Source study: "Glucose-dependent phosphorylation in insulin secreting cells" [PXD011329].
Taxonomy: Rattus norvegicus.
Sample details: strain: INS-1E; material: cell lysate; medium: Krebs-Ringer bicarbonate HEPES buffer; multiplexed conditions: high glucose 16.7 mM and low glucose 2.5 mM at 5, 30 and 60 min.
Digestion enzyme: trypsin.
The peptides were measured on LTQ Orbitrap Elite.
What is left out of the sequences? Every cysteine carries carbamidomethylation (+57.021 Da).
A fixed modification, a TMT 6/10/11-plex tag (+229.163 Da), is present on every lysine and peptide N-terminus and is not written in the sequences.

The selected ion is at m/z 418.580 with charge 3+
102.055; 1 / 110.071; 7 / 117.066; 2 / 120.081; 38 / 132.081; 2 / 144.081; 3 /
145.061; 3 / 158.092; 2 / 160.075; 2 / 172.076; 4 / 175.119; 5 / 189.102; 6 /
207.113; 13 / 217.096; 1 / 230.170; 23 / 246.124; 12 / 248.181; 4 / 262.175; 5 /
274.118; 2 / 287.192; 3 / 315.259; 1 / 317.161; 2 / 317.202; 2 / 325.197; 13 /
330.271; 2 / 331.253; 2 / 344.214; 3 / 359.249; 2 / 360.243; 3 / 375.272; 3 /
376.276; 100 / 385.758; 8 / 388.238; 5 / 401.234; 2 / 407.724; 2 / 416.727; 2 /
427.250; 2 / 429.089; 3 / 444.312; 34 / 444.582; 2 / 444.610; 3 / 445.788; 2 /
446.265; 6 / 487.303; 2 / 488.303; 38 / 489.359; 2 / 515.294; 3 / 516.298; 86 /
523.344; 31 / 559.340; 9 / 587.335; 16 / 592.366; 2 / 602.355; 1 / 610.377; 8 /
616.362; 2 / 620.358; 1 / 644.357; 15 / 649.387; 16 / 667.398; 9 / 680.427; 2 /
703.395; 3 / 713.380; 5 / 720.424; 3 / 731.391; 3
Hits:
1. GTGAAGSFK: high, 99%
Mods: only the fixed ones; Matched intensity: 75%; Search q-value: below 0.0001; Species: Rattus norvegicus; Residues the ladder does not order: G3-A4
Assigned peaks:
m/z 117.066: GS-CO internal
m/z 120.081: imm. F
m/z 145.061: GS internal
m/z 230.170: cleaved tag
m/z 262.175: y2++
m/z 287.192: b1+
m/z 325.197: y4-H2O++
m/z 359.249: y1-NH3+
m/z 360.243: a2+
m/z 376.276: y1+
m/z 388.238: b2+
m/z 427.250: b3-H2O+
m/z 488.303: a4+
m/z 516.298: b4+
m/z 523.344: y2+
m/z 559.340: a5+
m/z 587.335: b5+
m/z 592.366: y3-H2O+
m/z 610.377: y3+
m/z 616.362: a6+
m/z 644.357: b6+
m/z 649.387: y4-H2O+
m/z 667.398: y4+
m/z 703.395: a7+
m/z 713.380: b7-H2O+
m/z 720.424: y5-H2O+
m/z 731.391: b7+